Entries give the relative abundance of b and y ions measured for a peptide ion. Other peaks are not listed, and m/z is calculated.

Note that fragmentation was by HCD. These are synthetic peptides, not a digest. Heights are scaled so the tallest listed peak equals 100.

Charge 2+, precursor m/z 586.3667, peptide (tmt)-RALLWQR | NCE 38
175.119 100 y1
303.178 8 y2
342.242 7 b4++
386.271 20 b1
435.282 14 b5++
457.308 6 b2
489.257 8 y3
499.311 36 b6++
570.393 8 b3
602.341 7 y4
683.477 14 b4
715.425 9 y5
786.462 33 y6
869.556 13 b5

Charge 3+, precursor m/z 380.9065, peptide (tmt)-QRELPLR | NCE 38
175.119 99 y1
193.132 16 y3++
257.669 27 b2++
288.203 14 y2
322.190 64 b3++
358.229 23 b1
378.732 73 b4++
385.256 100 y3
392.245 5 y6++
427.258 28 b5++
483.800 13 b6++
498.340 22 y4
514.330 1 b2
627.382 16 y5
643.372 2 b3
756.457 2 b4
783.484 2 y6

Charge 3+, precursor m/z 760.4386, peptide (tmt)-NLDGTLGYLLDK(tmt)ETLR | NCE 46
175.119 100 y1
288.203 17 y2
344.213 91 b1
389.251 32 y3
438.279 34 y5++
457.297 37 b2
518.293 7 y4
552.335 4 y7++
572.324 89 b3
629.346 46 b4
730.393 72 b5
843.477 22 b6
854.496 3 y13++
875.551 30 y5
900.499 53 b7
990.578 10 y6
1063.562 16 b8
1103.662 12 y7
1176.646 5 b9
1216.746 7 y8
1404.757 3 b11
1436.831 9 y10
1549.915 4 y11

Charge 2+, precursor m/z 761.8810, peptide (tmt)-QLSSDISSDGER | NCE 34
175.119 25 y1
304.162 1 y2
358.229 38 b1
361.183 100 y3
471.313 18 b2
476.210 2 y4
558.345 10 b3
563.242 2 y5
645.377 4 b4
650.274 5 y6
760.404 55 b5
763.358 43 y7
873.488 11 b6
878.385 2 y8
960.520 6 b7
965.417 4 y9
1047.552 3 b8
1052.449 11 y10
1162.579 27 b9
1165.533 13 y11
1219.600 2 b10
1348.643 5 b11

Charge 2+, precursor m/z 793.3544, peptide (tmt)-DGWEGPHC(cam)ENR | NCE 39
175.119 47 y1
289.162 68 y2
345.197 91 b1
402.219 37 b2
418.204 12 y3
504.740 35 b7++
578.235 20 y4
584.756 15 b8++
588.298 38 b3
621.259 4 y10++
649.277 12 b9++
706.299 11 b10++
715.294 12 y5
717.341 73 b4
774.362 58 b5
812.347 22 y6
869.368 100 y7
871.415 8 b6
998.411 19 y8
1008.474 13 b7
1168.504 5 b8
1184.490 8 y9
1241.512 52 y10
1411.590 8 b10